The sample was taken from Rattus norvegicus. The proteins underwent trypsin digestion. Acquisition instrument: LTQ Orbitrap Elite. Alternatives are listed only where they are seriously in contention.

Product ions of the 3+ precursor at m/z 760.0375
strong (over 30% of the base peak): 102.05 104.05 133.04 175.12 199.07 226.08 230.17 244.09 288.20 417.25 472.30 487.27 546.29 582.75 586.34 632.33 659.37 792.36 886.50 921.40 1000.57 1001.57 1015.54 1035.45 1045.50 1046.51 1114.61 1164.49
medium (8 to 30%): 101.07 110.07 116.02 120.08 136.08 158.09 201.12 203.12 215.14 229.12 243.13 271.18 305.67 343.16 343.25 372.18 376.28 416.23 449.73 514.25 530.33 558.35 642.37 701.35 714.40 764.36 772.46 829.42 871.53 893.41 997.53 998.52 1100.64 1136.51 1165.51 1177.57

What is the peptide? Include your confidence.
1. [TMT6plex]-LEC[Carbamidomethyl]C[Carbamidomethyl]ENEVENIIEEIR	99%

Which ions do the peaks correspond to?
immonium E: 102.05
immonium C(cam): 133.04
y1-17: 158.09
y1: 175.12
internal-EV-28: 201.12
internal-IE-28: 215.14
internal-EN-18: 226.08
internal-EV: 229.12
tag ion: 230.17
internal-IE: 243.13
internal-EN: 244.09
y2-17: 271.18
y2: 288.20
internal-NEV: 343.16
b1: 343.25
internal-IEE: 372.18
y3: 417.25
b2: 472.30
y4: 546.29
b3: 632.33
y5: 659.37
a4: 764.36
y6: 772.46
b4: 792.36
y7: 886.50
a5: 893.41
b5: 921.40
y8-18: 997.53
y8-17: 998.52
y8: 1015.54
b6: 1035.45
y9: 1114.61
b7: 1164.49

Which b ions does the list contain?
b1, b2, b3, b4, b5, b6 and b7.

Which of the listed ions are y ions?
y1, y2, y3, y4, y5, y6, y7, y8 and y9.

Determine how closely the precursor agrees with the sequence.
Theoretical m/z 760.0346; mass error +3.8 ppm.

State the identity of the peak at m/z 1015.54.
The signal at m/z 1015.54 is annotated y8: the last 8 residues (ENIIEEIR), charge 1+.